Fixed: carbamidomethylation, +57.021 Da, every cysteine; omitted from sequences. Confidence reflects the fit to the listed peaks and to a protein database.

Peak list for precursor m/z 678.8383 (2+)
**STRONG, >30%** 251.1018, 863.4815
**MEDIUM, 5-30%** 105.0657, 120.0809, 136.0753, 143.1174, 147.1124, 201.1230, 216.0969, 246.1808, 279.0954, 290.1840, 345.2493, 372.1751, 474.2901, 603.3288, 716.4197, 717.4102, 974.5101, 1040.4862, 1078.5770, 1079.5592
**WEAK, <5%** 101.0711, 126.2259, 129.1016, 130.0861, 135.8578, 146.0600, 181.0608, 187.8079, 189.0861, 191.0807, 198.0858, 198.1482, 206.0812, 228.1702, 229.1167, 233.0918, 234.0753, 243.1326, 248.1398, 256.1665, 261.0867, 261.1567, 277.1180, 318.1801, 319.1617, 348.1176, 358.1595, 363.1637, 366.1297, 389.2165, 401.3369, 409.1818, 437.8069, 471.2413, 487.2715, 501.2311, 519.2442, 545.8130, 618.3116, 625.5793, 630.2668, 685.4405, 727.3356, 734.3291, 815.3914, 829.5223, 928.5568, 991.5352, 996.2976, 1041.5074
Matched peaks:
y1+ +K	147.1124
y2+ +V	246.1808
y3+ +V	345.2493
y4+ +E	474.2901
y5+ +E	603.3288
y6+ +L	716.4197
y7+ +F	863.4815
y8+ +Q	991.5352
y9+ +S	1078.5770
b2+ +DY	279.0954
b3+ +S	366.1297
y1-H2O+	129.1016
y1-NH3+	130.0861
y2-H2O+	228.1702
y8-NH3+	974.5101
y8-H2O++	487.2715
b2-H2O+	261.0867
b3-H2O+	348.1176
a2+	251.1018
int SQ-H2O	198.0858
int EV-CO	201.1230
int SQ	216.0969
int EV	229.1167
int LE	243.1326
int FL	261.1567
int EEV	358.1595
int SQF	363.1637
int LEE	372.1751
int QFL	389.2165
int LEEV	471.2413
int FLEE	519.2442
imm Q	101.0711
imm F	120.0809
imm Y	136.0753
Likeliest peptide: DYSQFLEEVVK
P(correct): 0.99
Other candidates: nothing close
PTMs: none
Molecular formula: C62H93N13O21
Share of listed intensity explained: 73%
Bonds covered: 9 of 10
Residues whose order the peaks leave open: D1-Y2

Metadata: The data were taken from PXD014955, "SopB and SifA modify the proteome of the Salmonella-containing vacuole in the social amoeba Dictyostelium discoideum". The study covers Dictyostelium discoideum and Salmonella enterica subsp. enterica serovar Typhimurium str. 14028S. Conditions of this sample: fraction: gel slice 1. Proteolytic enzyme: trypsin. Peptides were fragmented with HCD and the spectra were recorded on Q Exactive.